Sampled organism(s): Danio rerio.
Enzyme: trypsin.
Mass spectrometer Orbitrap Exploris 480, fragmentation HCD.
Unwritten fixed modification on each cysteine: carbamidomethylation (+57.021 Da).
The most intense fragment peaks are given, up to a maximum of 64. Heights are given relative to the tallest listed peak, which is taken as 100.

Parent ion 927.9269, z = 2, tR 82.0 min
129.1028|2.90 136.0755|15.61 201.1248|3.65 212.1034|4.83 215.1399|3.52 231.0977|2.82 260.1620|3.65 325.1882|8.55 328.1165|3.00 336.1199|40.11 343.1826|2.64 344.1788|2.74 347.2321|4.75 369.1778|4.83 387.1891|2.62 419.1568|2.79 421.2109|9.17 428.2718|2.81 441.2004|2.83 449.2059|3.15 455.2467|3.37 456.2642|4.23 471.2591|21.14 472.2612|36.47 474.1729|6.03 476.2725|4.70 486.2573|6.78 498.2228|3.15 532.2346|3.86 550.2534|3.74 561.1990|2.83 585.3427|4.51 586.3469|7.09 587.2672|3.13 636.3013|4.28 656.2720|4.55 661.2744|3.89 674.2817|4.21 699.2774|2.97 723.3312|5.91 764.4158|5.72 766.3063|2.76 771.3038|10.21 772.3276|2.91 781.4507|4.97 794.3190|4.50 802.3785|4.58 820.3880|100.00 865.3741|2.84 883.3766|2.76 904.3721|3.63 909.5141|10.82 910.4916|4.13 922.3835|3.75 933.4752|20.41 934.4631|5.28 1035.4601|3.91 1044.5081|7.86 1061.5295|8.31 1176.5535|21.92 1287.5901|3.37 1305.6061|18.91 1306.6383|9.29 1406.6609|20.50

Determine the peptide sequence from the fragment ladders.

Since the precursor at m/z 927.9269 has charge 2+, its neutral mass is 1853.839 Da.

y ladder, read from the C-terminal end, beginning with water plus a proton (19.018):
y ion 347.2321: +328.2143 = a gap, left open
y ion 476.2725: +129.0404 = E
y ion 636.3013: +160.0288 = C(+57.02)
y ion 723.3312: +87.0299 = S
y ion 820.3880: +97.0568 = P
y ion 933.4752: +113.0872 = L/I
y ion 1061.5295: +128.0543 = Q
y ion 1176.5535: +115.0240 = D
y ion 1305.6061: +129.0526 = E
y ion 1406.6609: +101.0548 = T
Step from the last y ion to MH+: 448.19 = a gap, left open

Reading from the N-terminal end, the b series starts at a proton (1.007):
b ion 336.1199: +335.1126 = a gap, left open
b ion 449.2059: +113.0860 = L/I
b ion 550.2534: +101.0475 = T
b ion 794.3190: +244.0656 = possibly D + E (order not shown)
b ion 922.3835: +128.0645 = Q
b ion 1035.4601: +113.0766 = L/I

These singly charged ions give only part of the sequence: [gap 335.1126]LTEDQLPSCE[gap 328.2143]. L = Leu or Ile.

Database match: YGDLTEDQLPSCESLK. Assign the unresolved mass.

Gap 335.1126 -> YGD (335.112)
Gap 328.2143 -> SLK (328.211)
Total: 1853.835 Da calculated, 1853.839 Da from the precursor.

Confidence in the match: confident
Identified fragments:
- 347.2321: y3 +SLK
- 476.2725: y4 +E
- 636.3013: y5 +C
- 723.3312: y6 +S
- 820.3880: y7 +P
- 933.4752: y8 +L
- 1061.5295: y9 +Q
- 1176.5535: y10 +D
- 1305.6061: y11 +E
- 1406.6609: y12 +T
- 336.1199: b3 +YGD
- 449.2059: b4 +L
- 550.2534: b5 +T
- 794.3190: b7 +ED
- 922.3835: b8 +Q
- 1035.4601: b9 +L
- 129.1028: y1-H2O
- 802.3785: y7-H2O
- 1044.5081: y9-NH3
- 1287.5901: y11-H2O
- 532.2346: b5-H2O
- 661.2744: b6-H2O
- 904.3721: b8-H2O
- 421.2109: a4
- 201.1248: internal-SL
- 215.1399: internal-LT
- 231.0977: internal-TE
- 387.1891: internal-GDLT
- 561.1990: internal-PSCES
- 674.2817: internal-PSCESL
- 136.0755: imm(Y)